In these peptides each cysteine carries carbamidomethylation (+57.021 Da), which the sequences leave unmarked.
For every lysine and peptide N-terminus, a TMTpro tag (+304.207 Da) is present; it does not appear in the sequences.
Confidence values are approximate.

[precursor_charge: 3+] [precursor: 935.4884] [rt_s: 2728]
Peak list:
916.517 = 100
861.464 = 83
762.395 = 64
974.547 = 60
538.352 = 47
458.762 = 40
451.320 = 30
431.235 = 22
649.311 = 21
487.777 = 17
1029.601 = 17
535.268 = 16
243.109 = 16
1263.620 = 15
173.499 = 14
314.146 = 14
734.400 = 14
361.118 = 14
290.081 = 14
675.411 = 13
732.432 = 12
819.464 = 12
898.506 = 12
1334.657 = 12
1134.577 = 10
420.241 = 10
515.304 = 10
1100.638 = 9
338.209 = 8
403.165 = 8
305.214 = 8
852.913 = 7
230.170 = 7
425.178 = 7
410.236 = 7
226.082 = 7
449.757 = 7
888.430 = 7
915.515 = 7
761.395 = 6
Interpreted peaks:
451.32 y1
538.35 y2
675.41 y3
338.21 y3++
732.43 y4
819.46 y5
410.24 y5++
916.52 y6
458.76 y6++
1029.60 y7
515.30 y7++
1100.64 y8
420.24 b1
535.27 b2
649.31 b4
762.40 b5
861.46 b6
974.55 b7
1134.58 b8
1263.62 b9
1334.66 b10
898.51 y6-H2O
449.76 y6-H2O++
734.40 a5
243.11 internal QN
290.08 internal CE
314.15 internal AQN
361.12 internal CEA
403.17 internal ICE
305.21 intact tag
ID: DDGGIVICEAQNQALPSGHSK 99%
Mass error: +0.5 ppm
Intensity explained: 87%
Protein match: Cell adhesion molecule 4 (Cadm4, Q1WIM1)
Protein's organism: Rattus norvegicus
Residues the ladder does not order: Q11-Q13

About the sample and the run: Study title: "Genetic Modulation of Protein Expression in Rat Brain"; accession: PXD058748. Source species: Rattus norvegicus. Experimental condition: material: whole brain. The digest was prepared with trypsin. Fragmentation by HCD; spectra measured on Orbitrap Fusion.